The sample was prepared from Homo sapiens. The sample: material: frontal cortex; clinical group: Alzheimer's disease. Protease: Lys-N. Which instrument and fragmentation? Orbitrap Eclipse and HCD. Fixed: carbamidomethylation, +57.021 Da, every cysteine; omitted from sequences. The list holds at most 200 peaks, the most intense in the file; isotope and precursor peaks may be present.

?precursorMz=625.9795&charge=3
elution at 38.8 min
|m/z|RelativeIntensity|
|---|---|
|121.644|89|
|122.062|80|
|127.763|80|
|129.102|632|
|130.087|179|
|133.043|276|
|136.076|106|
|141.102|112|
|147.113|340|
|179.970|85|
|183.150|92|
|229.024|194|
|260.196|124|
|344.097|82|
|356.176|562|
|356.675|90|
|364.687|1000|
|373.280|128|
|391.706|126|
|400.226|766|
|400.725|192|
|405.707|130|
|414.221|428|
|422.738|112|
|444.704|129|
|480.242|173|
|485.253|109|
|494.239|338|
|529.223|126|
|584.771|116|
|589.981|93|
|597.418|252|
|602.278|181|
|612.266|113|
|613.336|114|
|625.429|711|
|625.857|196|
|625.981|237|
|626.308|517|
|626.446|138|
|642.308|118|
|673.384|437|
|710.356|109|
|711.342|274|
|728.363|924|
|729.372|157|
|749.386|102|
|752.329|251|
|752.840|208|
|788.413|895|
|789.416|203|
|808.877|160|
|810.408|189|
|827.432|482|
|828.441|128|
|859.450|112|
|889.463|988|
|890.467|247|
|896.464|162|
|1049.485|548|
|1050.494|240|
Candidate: KDRVNDVCTN[+0.9840]GQDLIK (99%)
Modified residues: deamidation on N10 | Intensity explained: 71% | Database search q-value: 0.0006 | Species: Homo sapiens
What each peak is:
| m/z | ion |
|---|---|
| 129.102 | y1-H2O |
| 130.087 | y1-NH3 |
| 133.043 | imm(C(cam)) |
| 147.113 | y1 |
| 260.196 | y2 |
| 356.176 | b6-NH3^2+ |
| 356.675 | b6-NH3^2+ isotope |
| 364.687 | b6^2+ |
| 373.280 | y3 |
| 400.226 | b3 |
| 405.707 | b7-NH3^2+ |
| 414.221 | b7^2+ |
| 494.239 | b8^2+ |
| 602.278 | b10^2+ |
| 613.336 | b5 |
| 625.981 | precursor^3+ |
| 673.384 | y6 |
| 710.356 | b6-H2O |
| 711.342 | b6-NH3 |
| 728.363 | b6 |
| 729.372 | b6 isotope |
| 752.329 | b13^2+ |
| 788.413 | y7 |
| 789.416 | y7 isotope |
| 808.877 | b14^2+ |
| 810.408 | b7-NH3 |
| 827.432 | b7 |
| 828.441 | b7 isotope |
| 889.463 | y8 |
| 890.467 | y8 isotope |
| 1049.485 | y9 |
| 1050.494 | y9 isotope |